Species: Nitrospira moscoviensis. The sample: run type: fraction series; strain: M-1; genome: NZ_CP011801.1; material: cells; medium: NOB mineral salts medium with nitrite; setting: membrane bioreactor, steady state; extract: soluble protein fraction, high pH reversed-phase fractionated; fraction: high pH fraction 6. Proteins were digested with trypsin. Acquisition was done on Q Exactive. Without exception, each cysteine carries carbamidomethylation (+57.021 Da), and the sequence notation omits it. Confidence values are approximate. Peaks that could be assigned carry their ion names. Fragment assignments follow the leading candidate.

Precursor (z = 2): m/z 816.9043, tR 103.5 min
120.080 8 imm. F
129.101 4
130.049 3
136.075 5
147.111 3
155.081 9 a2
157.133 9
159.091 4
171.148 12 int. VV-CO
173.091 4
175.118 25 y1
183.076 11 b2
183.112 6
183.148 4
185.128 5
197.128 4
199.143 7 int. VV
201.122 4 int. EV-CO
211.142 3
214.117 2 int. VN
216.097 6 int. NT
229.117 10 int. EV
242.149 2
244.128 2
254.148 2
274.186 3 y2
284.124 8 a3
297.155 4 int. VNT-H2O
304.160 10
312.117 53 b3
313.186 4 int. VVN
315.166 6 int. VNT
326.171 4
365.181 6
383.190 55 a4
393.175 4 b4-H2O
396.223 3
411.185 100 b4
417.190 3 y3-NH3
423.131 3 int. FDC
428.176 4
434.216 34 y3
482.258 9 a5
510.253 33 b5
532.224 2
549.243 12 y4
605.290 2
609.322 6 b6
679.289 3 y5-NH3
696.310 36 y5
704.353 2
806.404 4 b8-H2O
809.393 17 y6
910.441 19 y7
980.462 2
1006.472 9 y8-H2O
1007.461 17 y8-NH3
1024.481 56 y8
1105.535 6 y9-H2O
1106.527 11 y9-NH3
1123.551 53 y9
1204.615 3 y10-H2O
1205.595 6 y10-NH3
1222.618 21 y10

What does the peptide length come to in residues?
It has 14 residues.

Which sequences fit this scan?
[Gln->pyro-Glu]-QAEVVVNTIFDCVR (very strong)

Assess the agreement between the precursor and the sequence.
That is an error of -2.3 ppm, since the calculated m/z is 816.9061.